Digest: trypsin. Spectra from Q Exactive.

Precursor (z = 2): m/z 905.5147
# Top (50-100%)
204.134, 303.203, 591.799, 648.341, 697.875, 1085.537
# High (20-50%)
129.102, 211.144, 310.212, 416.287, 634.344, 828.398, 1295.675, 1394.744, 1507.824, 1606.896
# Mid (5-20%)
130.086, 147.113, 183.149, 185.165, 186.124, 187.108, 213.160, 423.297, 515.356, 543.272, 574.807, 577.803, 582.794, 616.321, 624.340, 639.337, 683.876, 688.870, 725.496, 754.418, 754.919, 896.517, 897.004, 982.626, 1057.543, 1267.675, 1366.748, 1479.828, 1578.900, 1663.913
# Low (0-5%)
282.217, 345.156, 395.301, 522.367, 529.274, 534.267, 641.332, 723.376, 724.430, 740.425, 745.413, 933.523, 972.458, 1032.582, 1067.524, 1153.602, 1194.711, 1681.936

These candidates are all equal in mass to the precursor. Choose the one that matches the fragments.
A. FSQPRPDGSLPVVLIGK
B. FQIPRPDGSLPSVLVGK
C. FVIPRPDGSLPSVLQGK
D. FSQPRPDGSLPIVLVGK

FSQPRPDGSLPIVLVGK (D).

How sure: 0.99
Annotation: 129.102 [y1-H2O] | 130.086 [y1-NH3] | 147.113 [y1] | 183.149 [internal LP-CO] | 185.165 [internal IV-CO] | 186.124 [y2-H2O] | 187.108 [y2-NH3] | 204.134 [y2] | 211.144 [internal LP] | 213.160 [internal IV] | 303.203 [y3] | 310.212 [internal PIV] | 345.156 [b3-H2O] | 416.287 [y4] | 423.297 [internal LPIV] | 515.356 [y5] | 522.367 [internal PIVLV] | 534.267 [b10-H2O^2] | 543.272 [b10^2] | 582.794 [b11-H2O^2] | 591.799 [b11^2] | 616.321 [b5] | 639.337 [b12-H2O^2] | 648.341 [b12^2] | 688.870 [b13-H2O^2] | 697.875 [b13^2] | 724.430 [y14^2] | 725.496 [y7] | 745.413 [b14-H2O^2] | 754.418 [b14^2] | 754.919 [b14^2 M+1] | 828.398 [b7] | 896.517 [prec-H2O^2] | 897.004 [prec-NH3^2] | 972.458 [b9] | 982.626 [y10] | 1057.543 [a10] | 1067.524 [b10-H2O] | 1085.537 [b10] | 1194.711 [y12] | 1267.675 [a12] | 1295.675 [b12] | 1366.748 [a13] | 1394.744 [b13] | 1479.828 [a14] | 1507.824 [b14] | 1578.900 [a15] | 1606.896 [b15] | 1663.913 [b16]